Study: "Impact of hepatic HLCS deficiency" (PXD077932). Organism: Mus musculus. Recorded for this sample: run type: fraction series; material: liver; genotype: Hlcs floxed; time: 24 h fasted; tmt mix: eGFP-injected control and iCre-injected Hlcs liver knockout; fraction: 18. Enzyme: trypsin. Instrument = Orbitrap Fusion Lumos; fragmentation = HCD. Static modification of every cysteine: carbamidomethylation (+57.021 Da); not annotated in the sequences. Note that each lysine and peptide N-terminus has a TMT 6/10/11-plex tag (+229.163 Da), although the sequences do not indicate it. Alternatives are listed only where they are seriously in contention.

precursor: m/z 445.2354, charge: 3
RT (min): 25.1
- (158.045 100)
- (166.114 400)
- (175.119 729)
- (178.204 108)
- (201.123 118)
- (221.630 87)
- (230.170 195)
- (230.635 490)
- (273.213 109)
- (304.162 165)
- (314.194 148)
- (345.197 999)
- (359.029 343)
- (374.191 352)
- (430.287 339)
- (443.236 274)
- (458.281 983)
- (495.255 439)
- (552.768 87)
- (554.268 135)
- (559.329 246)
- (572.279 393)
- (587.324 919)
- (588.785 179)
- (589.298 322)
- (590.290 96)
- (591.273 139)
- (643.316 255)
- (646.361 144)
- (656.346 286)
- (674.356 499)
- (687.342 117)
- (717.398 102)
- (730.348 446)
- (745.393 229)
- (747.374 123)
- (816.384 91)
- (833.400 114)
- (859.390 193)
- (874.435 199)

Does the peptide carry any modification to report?
The answer is no.

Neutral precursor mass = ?
1332.684 Da, from (m/z − 1.00728) × 3.

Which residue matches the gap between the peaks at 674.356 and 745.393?
The distance between the peaks is 71.037, which fits the residue mass of alanine (A), 71.037.

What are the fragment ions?
- y(2)++, 166.114
- y(1)+, 175.119
- y(3)-H2O++, 221.630
- tag ion, 230.170
- y(3)++, 230.635
- y(2)-NH3+, 314.194
- b(1)+, 345.197
- y(6)++, 374.191
- a(2)+, 430.287
- y(3)-NH3+, 443.236
- b(2)+, 458.281
- y(8)++, 495.255
- a(3)+, 559.329
- y(4)-NH3+, 572.279
- b(3)+, 587.324
- y(5)-NH3+, 643.316
- a(4)+, 646.361
- b(4)-H2O+, 656.346
- b(4)+, 674.356
- a(5)+, 717.398
- y(6)-NH3+, 730.348
- b(5)+, 745.393
- y(6)+, 747.374
- y(7)-NH3+, 859.390
- b(6)+, 874.435

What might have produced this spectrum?
DLESAEERR (confident, 99%)

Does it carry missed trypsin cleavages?
1 in total, after R8.

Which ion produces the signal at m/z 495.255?
Ion: y(8)++. m/z: 495.255. Corresponds to the last 8 residues (LESAEERR), charge 2+.